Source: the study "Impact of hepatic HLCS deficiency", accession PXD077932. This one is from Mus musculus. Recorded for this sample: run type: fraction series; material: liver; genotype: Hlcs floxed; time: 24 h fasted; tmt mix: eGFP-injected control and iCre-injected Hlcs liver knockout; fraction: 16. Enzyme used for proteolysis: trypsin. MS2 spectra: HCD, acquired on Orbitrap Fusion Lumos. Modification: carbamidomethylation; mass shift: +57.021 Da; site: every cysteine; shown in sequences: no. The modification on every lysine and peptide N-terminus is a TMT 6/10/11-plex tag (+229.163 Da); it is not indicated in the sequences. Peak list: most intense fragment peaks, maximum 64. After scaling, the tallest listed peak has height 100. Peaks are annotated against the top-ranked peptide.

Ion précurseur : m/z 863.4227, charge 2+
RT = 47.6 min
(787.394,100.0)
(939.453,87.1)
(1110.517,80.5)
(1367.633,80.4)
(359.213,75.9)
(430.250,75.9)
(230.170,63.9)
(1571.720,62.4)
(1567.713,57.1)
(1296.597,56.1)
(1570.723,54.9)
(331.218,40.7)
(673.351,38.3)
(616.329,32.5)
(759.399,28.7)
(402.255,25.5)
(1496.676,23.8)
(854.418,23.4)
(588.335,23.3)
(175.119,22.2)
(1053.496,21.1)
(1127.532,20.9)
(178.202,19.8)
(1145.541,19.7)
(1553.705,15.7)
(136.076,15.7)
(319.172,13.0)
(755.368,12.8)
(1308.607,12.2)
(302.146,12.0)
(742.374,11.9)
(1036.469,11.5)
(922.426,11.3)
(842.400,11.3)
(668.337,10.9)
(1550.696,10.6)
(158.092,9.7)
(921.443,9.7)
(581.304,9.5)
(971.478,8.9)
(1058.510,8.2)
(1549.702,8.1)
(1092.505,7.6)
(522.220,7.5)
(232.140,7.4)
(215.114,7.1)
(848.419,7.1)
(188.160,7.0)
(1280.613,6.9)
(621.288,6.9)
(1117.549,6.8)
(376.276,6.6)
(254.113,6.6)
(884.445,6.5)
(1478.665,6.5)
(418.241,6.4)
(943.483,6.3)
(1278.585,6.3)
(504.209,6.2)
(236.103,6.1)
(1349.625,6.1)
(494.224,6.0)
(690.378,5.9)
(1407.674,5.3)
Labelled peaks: 175.119: y1 | 232.140: y2 | 319.172: y3 | 418.241: y4 | 581.304: y5 | 668.337: y6 | 755.368: y7 | 842.400: y8 | 939.453: y9 | 1053.496: y10 | 1110.517: y11 | 1296.597: y12 | 1367.633: y13 | 359.213: b1 | 430.250: b2 | 616.329: b3 | 673.351: b4 | 787.394: b5 | 884.445: b6 | 971.478: b7 | 1058.510: b8 | 1145.541: b9 | 1308.607: b10 | 1407.674: b11 | 158.092: y1-NH3 | 215.114: y2-NH3 | 302.146: y3-NH3 | 921.443: y9-H2O | 922.426: y9-NH3 | 1036.469: y10-NH3 | 1092.505: y11-H2O | 1278.585: y12-H2O | 1349.625: y13-H2O | 1127.532: b9-H2O | 331.218: a1 | 402.255: a2 | 588.335: a3 | 759.399: a5 | 943.483: a7 | 1117.549: a9 | 1280.613: a10 | 854.418: prec-H2O^2+ | 522.220: PSSSY internal | 621.288: PSSSYV internal | 136.076: imm(Y) | 230.170: intact tag
Interpretation: EAWGNPSSSYVSGR
Posterior probability: 0.99
Calculated mass: 1724.8321 Da; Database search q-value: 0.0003; Protein match: Selenocysteine lyase (Scly, Q9JLI6); Protein's organism: Mus musculus; Observed mass: 1724.831 Da